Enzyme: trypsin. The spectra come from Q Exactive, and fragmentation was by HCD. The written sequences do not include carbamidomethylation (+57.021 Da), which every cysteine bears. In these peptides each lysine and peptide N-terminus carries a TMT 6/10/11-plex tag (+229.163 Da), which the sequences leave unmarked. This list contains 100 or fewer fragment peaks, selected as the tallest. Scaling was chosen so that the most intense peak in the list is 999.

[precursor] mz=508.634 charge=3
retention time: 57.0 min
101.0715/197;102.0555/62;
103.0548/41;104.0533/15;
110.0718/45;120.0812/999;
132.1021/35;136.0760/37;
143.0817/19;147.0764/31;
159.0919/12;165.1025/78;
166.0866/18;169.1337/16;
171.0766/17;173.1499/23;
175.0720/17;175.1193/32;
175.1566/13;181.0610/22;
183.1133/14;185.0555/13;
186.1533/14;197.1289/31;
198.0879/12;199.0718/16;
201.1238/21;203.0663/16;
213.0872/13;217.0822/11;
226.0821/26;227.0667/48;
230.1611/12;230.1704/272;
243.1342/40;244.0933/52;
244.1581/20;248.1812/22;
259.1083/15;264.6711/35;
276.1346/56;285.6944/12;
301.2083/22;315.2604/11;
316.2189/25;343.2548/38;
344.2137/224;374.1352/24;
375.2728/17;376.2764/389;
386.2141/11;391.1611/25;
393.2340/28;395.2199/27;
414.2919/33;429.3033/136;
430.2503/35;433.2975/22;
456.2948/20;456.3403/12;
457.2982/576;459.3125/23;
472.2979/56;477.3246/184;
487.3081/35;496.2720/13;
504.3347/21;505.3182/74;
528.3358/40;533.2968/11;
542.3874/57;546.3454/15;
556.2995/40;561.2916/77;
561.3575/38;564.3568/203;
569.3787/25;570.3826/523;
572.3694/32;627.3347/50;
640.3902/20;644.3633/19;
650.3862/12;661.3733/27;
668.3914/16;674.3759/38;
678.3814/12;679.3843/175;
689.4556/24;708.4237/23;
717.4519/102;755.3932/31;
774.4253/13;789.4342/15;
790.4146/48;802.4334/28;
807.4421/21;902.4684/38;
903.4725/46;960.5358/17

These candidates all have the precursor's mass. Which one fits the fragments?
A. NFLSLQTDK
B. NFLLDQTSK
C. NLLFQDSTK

Choice C (NLLFQDSTK).

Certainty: 0.99
Matched peaks: imm Q (101.07) | imm F (120.08) | int. DS-CO (175.07) | int. DS-H2O (185.06) | int. DS (203.07) | y2-H2O++ (230.16) | whole tag (230.17) | int. QD (244.09) | int. FQ (276.13) | a1 (316.22) | b1 (344.21) | y1 (376.28) | int. FQD (391.16) | y5-H2O++ (395.22) | a2 (429.30) | b2 (457.30) | y2-H2O (459.31) | y2 (477.32) | a3 (542.39) | y3-H2O (546.35) | y3 (564.36) | b3 (570.38) | y4-H2O (661.37) | y4 (679.38) | a4 (689.46) | b4 (717.45) | y5-H2O (789.43) | y5-NH3 (790.41) | y5 (807.44) | b6 (960.54)